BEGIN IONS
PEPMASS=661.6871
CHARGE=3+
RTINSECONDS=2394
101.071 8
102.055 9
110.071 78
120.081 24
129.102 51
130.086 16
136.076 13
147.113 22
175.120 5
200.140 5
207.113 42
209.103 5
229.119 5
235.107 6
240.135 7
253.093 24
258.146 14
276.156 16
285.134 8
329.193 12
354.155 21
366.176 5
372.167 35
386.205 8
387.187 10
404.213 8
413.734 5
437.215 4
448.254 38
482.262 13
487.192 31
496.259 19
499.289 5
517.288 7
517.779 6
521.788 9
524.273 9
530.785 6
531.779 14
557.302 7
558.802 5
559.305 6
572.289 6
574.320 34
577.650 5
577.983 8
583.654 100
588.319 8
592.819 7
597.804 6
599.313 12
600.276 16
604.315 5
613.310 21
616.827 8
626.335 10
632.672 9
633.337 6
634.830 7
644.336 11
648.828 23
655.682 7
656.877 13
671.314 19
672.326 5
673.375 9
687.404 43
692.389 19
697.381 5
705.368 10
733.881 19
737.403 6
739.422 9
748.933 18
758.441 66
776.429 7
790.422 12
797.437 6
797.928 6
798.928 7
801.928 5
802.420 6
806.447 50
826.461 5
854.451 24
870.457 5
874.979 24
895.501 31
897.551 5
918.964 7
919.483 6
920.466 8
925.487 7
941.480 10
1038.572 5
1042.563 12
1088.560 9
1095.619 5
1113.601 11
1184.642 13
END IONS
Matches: {"SFHDLAKAAFHALGLQEK": "99%"}
Chemical formula: C91H139N25O25 | Explained intensity: 78% | Protein's organism: Akkermansia muciniphila | Observed mass: 1982.039 Da | Stretches of unproven order: none
Labelled peaks:
  147.113 y1
  276.156 y2
  404.213 y3
  574.320 y5
  687.404 y6
  758.441 y7
  895.501 y8
  448.254 y8^2
  1042.563 y9
  521.788 y9^2
  1113.601 y10
  557.302 y10^2
  1184.642 y11
  592.819 y11^2
  656.877 y12^2
  692.389 y13^2
  748.933 y14^2
  806.447 y15^2
  874.979 y16^2
  583.654 y16^3
  632.672 y17^3
  235.107 b2
  372.167 b3
  487.192 b4
  600.276 b5
  671.314 b6
  870.457 b8
  941.480 b9
  1088.560 b10
  613.310 b11^2
  648.828 b12^2
  705.368 b13^2
  733.881 b14^2
  790.422 b15^2
  854.451 b16^2
  918.964 b17^2
  129.102 y1-H2O
  130.086 y1-NH3
  258.146 y2-H2O
  386.205 y3-H2O
  387.187 y3-NH3
  499.289 y4-H2O
  797.437 y15-H2O^2
  797.928 y15-NH3^2
  354.155 b3-H2O
  207.113 a2
  655.682 precursor-H2O^3
  200.140 int. AK
  209.103 int. HA
  229.119 int. DL
  253.093 int. HD
  285.134 int. FH
  366.176 int. HDL
  437.215 int. HDLA
  101.071 immonium Q
  102.055 immonium E
  110.071 immonium H
  120.081 immonium F

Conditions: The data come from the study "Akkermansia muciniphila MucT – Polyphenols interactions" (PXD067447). Organism(s): Akkermansia muciniphila ATCC BAA-835. Sample conditions: strain: MucT (ATCC BAA-835); material: cells; medium: basal medium; treatment: vehicle control; time: 21 h. Digestion enzyme: trypsin. MS/MS on Orbitrap Exploris 480, fragmentation by HCD.